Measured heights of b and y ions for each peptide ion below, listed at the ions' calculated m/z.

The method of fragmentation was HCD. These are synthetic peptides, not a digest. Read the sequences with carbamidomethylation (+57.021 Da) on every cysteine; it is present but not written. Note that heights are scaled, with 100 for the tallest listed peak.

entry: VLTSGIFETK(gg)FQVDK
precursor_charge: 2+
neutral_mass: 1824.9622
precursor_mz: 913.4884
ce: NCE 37
mz: [1368.72, 1255.63, 1108.56, 979.52, 878.47, 636.34, 490.26, 489.27, 458.26, 361.21, 262.14, 213.16, 147.11]
intensity: [18, 70, 34, 54, 47, 62, 12, 36, 20, 32, 47, 100, 38]
ann: ["y10", "y9", "y8", "y7", "y6", "y5", "y7 2+", "y4", "b5", "y3", "y2", "b2", "y1"]

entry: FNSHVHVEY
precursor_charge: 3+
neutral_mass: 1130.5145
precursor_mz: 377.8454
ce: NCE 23
mz: [821.41, 783.38, 722.34, 646.32, 585.28, 492.73, 486.21, 475.73, 435.71, 411.21, 410.19, 392.19, 361.67, 311.12, 262.12, 243.61, 182.08]
intensity: [5, 3, 45, 4, 7, 66, 3, 100, 17, 41, 2, 6, 55, 4, 10, 2, 89]
ann: ["b7", "y6", "b6", "y5", "b5", "y8 2+", "b4", "b8 2+", "y7 2+", "b7 2+", "y3", "y6 2+", "b6 2+", "y2", "b2", "b4 2+", "y1"]

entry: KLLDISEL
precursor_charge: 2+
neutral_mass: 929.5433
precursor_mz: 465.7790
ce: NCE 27
mz: [799.46, 670.41, 583.38, 470.30, 461.26, 355.27, 348.18, 335.71, 261.14, 242.19, 132.10]
intensity: [83, 35, 53, 32, 1, 16, 11, 2, 8, 4, 100]
ann: ["b7", "b6", "b5", "b4", "y4", "b3", "y3", "b6 2+", "y2", "b2", "y1"]

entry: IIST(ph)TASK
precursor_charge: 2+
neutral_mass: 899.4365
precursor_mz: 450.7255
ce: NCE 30
mz: [787.36, 674.28, 406.23, 394.18, 305.18, 234.14, 227.18, 147.11]
intensity: [67, 100, 28, 7, 14, 19, 44, 17]
ann: ["y7", "y6", "y4", "y7 2+", "y3", "y2", "b2", "y1"]

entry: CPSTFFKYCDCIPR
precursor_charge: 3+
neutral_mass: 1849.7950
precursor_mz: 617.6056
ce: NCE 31
mz: [1258.57, 1111.50, 983.41, 845.89, 820.34, 797.36, 753.85, 740.31, 703.32, 660.31, 653.77, 629.79, 593.24, 556.25, 545.29, 516.24, 492.21, 446.17, 410.68, 385.26, 345.12, 272.17, 258.09, 175.12]
intensity: [13, 23, 100, 36, 73, 77, 42, 8, 45, 48, 4, 60, 8, 41, 67, 2, 8, 4, 5, 10, 25, 50, 22, 18]
ann: ["y9", "y8", "y7", "y13 2+", "y6", "y12 2+", "y11 2+", "b6", "y10 2+", "y5", "b10 2+", "y9 2+", "b5", "y8 2+", "y4", "b8 2+", "y7 2+", "b4", "y6 2+", "y3", "b3", "y2", "b2", "y1"]

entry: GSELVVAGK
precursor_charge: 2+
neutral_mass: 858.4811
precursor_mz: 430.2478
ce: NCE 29
mz: [715.43, 586.39, 387.19, 374.24, 275.17, 274.10, 147.11, 145.06]
intensity: [56, 100, 3, 72, 68, 31, 39, 48]
ann: ["y7", "y6", "b4", "y4", "y3", "b3", "y1", "b2"]

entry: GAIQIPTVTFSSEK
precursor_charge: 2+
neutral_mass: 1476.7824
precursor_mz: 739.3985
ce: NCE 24
mz: [1236.65, 1108.59, 1028.58, 995.50, 898.45, 698.34, 675.37, 618.83, 597.29, 554.80, 498.26, 483.29, 450.22, 370.21, 242.15]
intensity: [4, 13, 2, 100, 2, 4, 1, 2, 2, 1, 4, 29, 2, 34, 37]
ann: ["y11", "y10", "b10", "y9", "y8", "y6", "y12 2+", "y11 2+", "y5", "y10 2+", "y9 2+", "b5", "y4", "b4", "b3"]

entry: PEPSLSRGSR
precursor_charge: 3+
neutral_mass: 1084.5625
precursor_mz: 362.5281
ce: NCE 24
mz: [494.76, 430.24, 381.71, 227.10]
intensity: [12, 100, 2, 9]
ann: ["y9 2+", "y8 2+", "y7 2+", "b2"]